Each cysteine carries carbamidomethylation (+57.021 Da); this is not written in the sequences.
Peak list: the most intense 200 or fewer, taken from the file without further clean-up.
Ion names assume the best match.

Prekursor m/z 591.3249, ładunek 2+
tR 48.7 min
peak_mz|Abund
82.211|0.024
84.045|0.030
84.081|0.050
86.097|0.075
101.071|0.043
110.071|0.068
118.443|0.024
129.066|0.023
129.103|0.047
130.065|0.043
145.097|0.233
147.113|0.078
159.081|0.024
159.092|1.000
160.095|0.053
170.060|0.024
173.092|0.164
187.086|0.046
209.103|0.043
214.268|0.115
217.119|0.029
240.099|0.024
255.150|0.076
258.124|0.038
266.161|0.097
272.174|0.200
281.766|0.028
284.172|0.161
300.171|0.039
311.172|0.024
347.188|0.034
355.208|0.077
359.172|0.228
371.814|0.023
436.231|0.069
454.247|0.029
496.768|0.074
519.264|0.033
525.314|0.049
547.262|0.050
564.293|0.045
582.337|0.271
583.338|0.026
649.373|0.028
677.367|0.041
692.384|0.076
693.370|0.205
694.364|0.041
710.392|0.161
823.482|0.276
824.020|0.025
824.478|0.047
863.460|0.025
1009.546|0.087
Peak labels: 159.09 is W immonium, 823.48 is y8, 582.34 is y6, 145.10 is a2, 359.17 is b3, 693.37 is y7-NH3, 272.17 is WL-CO internal, 173.09 is b2, 284.17 is y2, 710.39 is y7, 266.16 is y2-H2O, 147.11 is y1, 355.21 is y3, 86.10 is L/I immonium, 496.77 is y9-NH3++, 110.07 is H immonium, 160.10 is W immonium iso1, 84.08 is K-NH3 immonium, 525.31 is y5, 129.10 is y1-H2O, 824.48 is y8 iso1, 209.10 is AH internal, 101.07 is Q immonium, 300.17 is WL internal, 258.12 is AW internal, 347.19 is y7-NH3++, 84.05 is Q-NH3 immonium, 454.25 is b4-H2O, 583.34 is y6 iso1
Best match: TAWLQGGLAHK, 0.99
Mods: none; Chemical formula: C54H84N16O14; Monoisotopic mass: 1180.6353 Da; Mass error: -0.0 ppm; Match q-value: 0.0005; Taxon: Mus musculus; Residues whose order the peaks leave open: T1-A2, G7-L8

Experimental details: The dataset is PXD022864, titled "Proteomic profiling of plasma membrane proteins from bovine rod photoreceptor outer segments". Species in the dataset: Bos taurus and Mus musculus. Digestion of the proteins employed trypsin. Acquisition details: instrument Q Exactive HF, fragmentation HCD.